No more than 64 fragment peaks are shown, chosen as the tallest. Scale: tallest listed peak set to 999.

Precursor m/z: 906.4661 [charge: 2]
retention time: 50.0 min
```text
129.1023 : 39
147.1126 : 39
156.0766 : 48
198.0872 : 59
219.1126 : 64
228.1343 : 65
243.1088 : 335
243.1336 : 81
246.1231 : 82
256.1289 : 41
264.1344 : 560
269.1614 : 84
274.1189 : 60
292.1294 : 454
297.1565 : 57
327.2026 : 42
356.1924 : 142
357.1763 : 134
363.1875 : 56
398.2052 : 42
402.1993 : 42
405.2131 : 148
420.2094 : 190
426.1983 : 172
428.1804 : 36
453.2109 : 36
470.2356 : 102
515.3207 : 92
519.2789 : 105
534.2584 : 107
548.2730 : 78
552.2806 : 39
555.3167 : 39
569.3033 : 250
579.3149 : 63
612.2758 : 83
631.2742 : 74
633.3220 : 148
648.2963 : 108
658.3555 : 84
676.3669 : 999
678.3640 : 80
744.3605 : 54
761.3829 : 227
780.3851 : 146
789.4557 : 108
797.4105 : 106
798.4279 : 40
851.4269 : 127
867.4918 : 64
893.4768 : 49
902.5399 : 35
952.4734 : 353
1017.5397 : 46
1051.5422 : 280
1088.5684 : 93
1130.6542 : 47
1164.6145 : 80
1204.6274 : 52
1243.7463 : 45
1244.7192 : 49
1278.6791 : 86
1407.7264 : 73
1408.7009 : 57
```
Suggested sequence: [Carbamidomethyl]-SFLENLVTAFNVGSEK (70%); or another sequence or form (30%)
Measured neutral mass: 1810.918 Da
Assigned peaks: {"y1-18": 129.1023, "y1": 147.1126, "int(AF)": 219.1126, "int(NL)": 228.1343, "int(LE)": 243.1336, "a2": 264.1344, "b2-18": 274.1189, "b2": 292.1294, "int(NLV)": 327.2026, "int(LEN)": 357.1763, "y3": 363.1875, "y4-18": 402.1993, "b3": 405.2131, "y4": 420.2094, "y5": 519.2789, "b4": 534.2584, "b5-17": 631.2742, "y6": 633.3220, "b5": 648.2963, "b6-17": 744.3605, "b6": 761.3829, "y7": 780.3851, "y8": 851.4269, "y9": 952.4734, "y10": 1051.5422, "y11": 1164.6145, "y12": 1278.6791, "y13": 1407.7264}

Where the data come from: This one is from Sus scrofa domesticus. Sample details: material: decellularized heart extracellular matrix hydrogel. The peptides result from digestion with trypsin. Measured on Q Exactive HF (HCD).